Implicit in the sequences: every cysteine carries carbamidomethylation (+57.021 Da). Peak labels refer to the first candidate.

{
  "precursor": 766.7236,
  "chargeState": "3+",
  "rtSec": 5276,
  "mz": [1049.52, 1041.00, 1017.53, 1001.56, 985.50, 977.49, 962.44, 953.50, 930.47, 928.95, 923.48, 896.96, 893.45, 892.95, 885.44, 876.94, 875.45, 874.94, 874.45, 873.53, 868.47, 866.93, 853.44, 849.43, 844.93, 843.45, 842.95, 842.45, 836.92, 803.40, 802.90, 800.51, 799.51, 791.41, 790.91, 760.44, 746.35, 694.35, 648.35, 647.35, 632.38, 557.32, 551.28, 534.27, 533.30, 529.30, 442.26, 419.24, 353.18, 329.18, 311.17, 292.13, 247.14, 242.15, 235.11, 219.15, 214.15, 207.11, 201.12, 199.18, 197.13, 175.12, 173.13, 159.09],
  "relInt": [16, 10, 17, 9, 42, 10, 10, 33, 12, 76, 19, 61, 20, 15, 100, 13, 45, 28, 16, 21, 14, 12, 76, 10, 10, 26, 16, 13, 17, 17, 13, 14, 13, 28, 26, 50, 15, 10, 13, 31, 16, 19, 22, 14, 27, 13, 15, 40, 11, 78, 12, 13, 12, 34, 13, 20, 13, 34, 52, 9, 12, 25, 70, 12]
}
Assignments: nothing assigned
ID: unknown
Observed mass: 2297.149 Da

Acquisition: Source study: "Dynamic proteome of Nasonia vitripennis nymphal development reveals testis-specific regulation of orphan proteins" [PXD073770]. The biological material was derived from Nasonia vitripennis. The enzyme used for digestion was trypsin. Spectra were acquired on Q Exactive HF.